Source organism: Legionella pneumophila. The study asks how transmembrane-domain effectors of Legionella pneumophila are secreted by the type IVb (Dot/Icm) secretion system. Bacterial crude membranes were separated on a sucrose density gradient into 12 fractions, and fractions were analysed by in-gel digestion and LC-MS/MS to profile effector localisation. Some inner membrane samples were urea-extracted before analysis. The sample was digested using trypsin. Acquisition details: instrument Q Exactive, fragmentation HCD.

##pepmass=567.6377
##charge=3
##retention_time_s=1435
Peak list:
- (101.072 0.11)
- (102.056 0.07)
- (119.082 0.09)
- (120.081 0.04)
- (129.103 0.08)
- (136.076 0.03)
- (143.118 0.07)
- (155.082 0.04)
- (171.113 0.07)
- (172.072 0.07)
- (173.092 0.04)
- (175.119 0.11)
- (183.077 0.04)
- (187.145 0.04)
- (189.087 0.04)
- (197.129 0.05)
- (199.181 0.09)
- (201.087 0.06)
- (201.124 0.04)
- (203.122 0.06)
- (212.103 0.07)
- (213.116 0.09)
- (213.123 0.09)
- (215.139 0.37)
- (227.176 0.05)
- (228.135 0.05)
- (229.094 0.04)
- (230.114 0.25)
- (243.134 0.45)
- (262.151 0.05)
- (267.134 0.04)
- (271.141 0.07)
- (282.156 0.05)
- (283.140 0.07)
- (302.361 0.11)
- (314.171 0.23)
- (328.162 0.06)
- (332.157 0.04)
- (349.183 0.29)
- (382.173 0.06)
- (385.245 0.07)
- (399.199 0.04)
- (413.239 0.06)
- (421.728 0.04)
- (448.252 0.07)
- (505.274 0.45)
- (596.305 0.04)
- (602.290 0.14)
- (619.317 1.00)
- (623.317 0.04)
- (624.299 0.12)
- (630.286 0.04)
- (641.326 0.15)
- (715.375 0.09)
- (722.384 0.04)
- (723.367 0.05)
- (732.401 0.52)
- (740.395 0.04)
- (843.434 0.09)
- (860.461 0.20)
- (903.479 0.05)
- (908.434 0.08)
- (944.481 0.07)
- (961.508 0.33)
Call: LEAVGNGVTQINGVSSR (99%)
PTMs: none
Elemental formula: C70H121N23O26
Precursor mass error: +3.5 ppm
Share of listed intensity explained: 82%
Backbone bonds with an ion: 13 of 16
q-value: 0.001
Observed mass: 1699.891 Da
Order taken from the database: L1-E2, G5-G7
Ion assignments: 101.072 is immonium Q, 102.056 is immonium E, 143.118 is internal AV-CO, 171.113 is internal AV, 172.072 is internal GN, 173.092 is internal EA-CO, 175.119 is y1, 183.077 is internal EA-H2O, 201.087 is internal EA, 201.124 is internal VT, 212.103 is internal TQ-H2O, 215.139 is a2, 228.135 is internal IN, 229.094 is internal GNG, 230.114 is internal TQ, 243.134 is b2, 262.151 is y2, 271.141 is internal VGN, 314.171 is b3, 328.162 is internal VGNG, 332.157 is y3-NH3, 349.183 is y3, 385.245 is a4, 413.239 is b4, 421.728 is y8-H2O++, 448.252 is y4, 505.274 is y5, 602.290 is y6-NH3, 619.317 is y6, 623.317 is b7-H2O, 624.299 is b7-NH3, 641.326 is b7, 715.375 is y7-NH3, 722.384 is b8-H2O, 723.367 is b8-NH3, 732.401 is y7, 740.395 is b8, 843.434 is y8-NH3, 860.461 is y8, 944.481 is y9-NH3, 961.508 is y9